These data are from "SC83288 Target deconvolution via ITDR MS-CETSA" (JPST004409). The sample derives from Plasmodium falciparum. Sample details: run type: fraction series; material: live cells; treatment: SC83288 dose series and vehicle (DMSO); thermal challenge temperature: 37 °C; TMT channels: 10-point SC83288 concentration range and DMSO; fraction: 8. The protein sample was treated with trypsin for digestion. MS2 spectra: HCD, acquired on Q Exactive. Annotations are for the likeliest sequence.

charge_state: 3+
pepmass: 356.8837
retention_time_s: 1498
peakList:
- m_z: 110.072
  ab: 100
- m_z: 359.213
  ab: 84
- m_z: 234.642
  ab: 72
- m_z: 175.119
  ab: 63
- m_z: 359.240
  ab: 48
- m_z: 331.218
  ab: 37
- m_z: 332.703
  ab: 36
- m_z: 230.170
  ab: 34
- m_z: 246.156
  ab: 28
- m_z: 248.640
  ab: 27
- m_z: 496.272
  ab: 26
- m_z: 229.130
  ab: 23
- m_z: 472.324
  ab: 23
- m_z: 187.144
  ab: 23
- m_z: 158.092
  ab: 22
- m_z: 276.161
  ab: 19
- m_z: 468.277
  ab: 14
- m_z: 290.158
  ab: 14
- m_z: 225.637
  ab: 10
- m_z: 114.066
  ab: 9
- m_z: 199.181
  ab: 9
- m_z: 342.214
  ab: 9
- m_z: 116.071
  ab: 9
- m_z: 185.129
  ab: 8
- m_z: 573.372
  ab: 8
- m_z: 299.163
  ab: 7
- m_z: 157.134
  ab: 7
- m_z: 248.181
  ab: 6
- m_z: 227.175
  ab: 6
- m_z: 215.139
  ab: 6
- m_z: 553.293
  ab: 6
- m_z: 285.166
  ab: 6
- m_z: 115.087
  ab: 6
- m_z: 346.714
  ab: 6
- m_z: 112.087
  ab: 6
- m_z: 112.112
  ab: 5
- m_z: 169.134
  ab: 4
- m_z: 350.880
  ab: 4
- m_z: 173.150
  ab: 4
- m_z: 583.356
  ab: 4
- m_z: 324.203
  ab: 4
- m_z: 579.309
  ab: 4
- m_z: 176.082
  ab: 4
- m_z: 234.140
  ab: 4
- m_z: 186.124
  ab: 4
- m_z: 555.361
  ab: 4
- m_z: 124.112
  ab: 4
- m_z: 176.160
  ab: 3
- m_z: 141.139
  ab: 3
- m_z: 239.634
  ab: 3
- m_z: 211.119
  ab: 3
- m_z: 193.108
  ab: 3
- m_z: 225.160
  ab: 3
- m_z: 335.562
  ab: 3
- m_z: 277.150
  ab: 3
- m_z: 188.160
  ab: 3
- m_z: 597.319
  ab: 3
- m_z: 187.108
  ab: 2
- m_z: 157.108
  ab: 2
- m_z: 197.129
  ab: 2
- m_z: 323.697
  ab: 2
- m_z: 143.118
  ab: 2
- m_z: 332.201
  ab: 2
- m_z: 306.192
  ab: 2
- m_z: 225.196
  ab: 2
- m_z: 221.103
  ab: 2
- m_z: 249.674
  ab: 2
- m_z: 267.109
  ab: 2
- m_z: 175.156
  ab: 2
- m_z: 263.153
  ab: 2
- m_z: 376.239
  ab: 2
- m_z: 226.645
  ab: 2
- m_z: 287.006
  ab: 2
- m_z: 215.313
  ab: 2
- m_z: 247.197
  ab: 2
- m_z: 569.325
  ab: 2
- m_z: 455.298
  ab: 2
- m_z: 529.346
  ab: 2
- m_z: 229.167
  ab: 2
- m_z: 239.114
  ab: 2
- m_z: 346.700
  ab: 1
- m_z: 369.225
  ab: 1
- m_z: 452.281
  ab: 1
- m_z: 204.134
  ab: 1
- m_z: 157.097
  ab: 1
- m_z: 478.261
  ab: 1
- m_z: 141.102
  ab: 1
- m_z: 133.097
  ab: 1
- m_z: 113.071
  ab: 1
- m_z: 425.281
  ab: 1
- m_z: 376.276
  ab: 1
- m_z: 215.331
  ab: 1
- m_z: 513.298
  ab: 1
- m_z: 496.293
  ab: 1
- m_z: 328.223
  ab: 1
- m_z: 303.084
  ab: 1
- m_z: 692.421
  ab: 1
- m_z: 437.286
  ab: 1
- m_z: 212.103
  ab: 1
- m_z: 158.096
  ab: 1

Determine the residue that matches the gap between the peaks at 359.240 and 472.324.
Observed 113.084, residue mass 113.084, matched to leucine or isoleucine (L/I).

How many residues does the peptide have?
Number of residues: 7.

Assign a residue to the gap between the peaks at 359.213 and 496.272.
It works out to 137.059, which fits histidine (H) (residue mass 137.059).

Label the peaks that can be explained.
- 175.119: y1 +R
- 246.156: y2 +A
- 359.240: y3 +L
- 472.324: y4 +L
- 573.372: y5 +T
- 359.213: b1 +[TMT6plex]-E
- 496.272: b2 +H
- 248.640: b2(2+)
- 597.319: b3 +T
- 299.163: b3(2+)
- 157.108: y1-18
- 158.092: y1-17
- 229.130: y2-17
- 342.214: y3-17
- 455.298: y4-17
- 555.361: y5-18
- 692.421: y6-18
- 346.714: y6-18(2+)
- 478.261: b2-18
- 239.634: b2-18(2+)
- 579.309: b3-18
- 290.158: b3-18(2+)
- 346.700: b4-18(2+)
- 331.218: a1
- 468.277: a2
- 569.325: a3
- 350.880: parent-18(3+)
- 157.134: int LA-28
- 185.129: int LA
- 187.144: int TL-28
- 197.129: int TL-18
- 199.181: int LL-28
- 211.119: int HT-28
- 215.139: int TL
- 221.103: int HT-18
- 227.175: int LL
- 239.114: int HT
- 328.223: int TLL
- 110.072: imm(H)
- 112.087: imm(R-17)
- 230.170: whole tag

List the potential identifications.
[TMT6plex]-EHTLLAR - 98%

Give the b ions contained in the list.
b1, b2 and b3.

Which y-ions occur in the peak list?
y1, y2, y3, y4 and y5.

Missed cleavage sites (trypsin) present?
None were missed.